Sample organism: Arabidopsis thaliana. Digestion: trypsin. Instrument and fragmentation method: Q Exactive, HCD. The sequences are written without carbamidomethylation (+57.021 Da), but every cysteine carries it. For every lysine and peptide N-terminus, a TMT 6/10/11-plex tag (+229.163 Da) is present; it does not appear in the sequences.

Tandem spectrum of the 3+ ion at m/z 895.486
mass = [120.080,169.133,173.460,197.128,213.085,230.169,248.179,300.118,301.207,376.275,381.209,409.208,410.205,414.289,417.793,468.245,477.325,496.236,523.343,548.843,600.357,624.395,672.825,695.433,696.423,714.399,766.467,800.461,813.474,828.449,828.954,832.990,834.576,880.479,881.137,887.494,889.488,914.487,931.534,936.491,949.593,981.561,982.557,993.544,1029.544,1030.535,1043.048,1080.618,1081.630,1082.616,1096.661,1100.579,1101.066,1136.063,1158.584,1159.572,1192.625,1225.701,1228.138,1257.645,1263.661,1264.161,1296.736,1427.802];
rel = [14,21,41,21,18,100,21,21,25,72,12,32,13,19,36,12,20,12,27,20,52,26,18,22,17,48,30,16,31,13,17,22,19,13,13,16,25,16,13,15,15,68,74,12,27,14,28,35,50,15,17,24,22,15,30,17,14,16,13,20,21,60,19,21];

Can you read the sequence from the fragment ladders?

The precursor m/z of 895.486 at charge 3+ translates to a neutral mass of 2683.436 Da.

With water plus a proton (19.018) as the starting point, the y ladder from the C-terminus reads:
y1 376.275: +357.257 = K(+229.16)
y2 477.325: +101.050 = T
y3 834.576: +357.251 = K(+229.16)
y4 949.593: +115.017 = D
y5 1096.661: +147.068 = F
y6 1225.701: +129.040 = E
y7 1296.736: +71.035 = A
Step from the final y ion to the whole peptide (MH+): 1387.71 = a gap that this step does not resolve

Starting from a proton (1.007), the b series reads from the N-terminus:
b1 301.207: +300.200 = A with the terminal +229.16
b2 414.289: +113.082 = L/I
b? 600.357: +186.068 = a gap (could be W, or A + D, or E + G, in either order)
b? 714.399: +114.042 = a mass that would fit N, or G + G
b? 813.474: +99.075 = V
b? 1029.544: +216.070 = a gap (could be D + T, or E + S, in either order)
b? 1158.584: +129.040 = E
b? 1257.645: +99.061 = V

Across the two ladders, b 1257.645 to the complement of y 1296.736: 131.07 = M

Sequence with mass gaps: AL(186.068 Da)(114.042 Da)V(216.070 Da)EVMAEFDKTK. Each L may be isoleucine.

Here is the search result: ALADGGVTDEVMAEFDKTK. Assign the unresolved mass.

186.068 Da is AD, whose residues add up to 186.064.
114.042 Da is GG, whose residues add up to 114.043.
216.070 Da is TD, whose residues add up to 216.075.
The peptide's calculated mass is 2683.435 Da.

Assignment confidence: confident
Explained peaks: 120.080 is imm(F); 230.169 is intact tag; 301.207 is b1; 376.275 is y1; 414.289 is b2; 417.793 is y3^2; 477.325 is y2; 548.843 is y5^2; 600.357 is b4; 714.399 is b6; 813.474 is b7; 828.449 is y10^2; 828.954 is y10^2+i; 834.576 is y3; 889.488 is precursor-18^3; 936.491 is y12^2; 949.593 is y4; 1029.544 is b9; 1043.048 is y15^2; 1096.661 is y5; 1100.579 is y16^2; 1136.063 is y17^2; 1158.584 is b10; 1192.625 is y18^2; 1225.701 is y6; 1257.645 is b11; 1296.736 is y7; 1427.802 is y8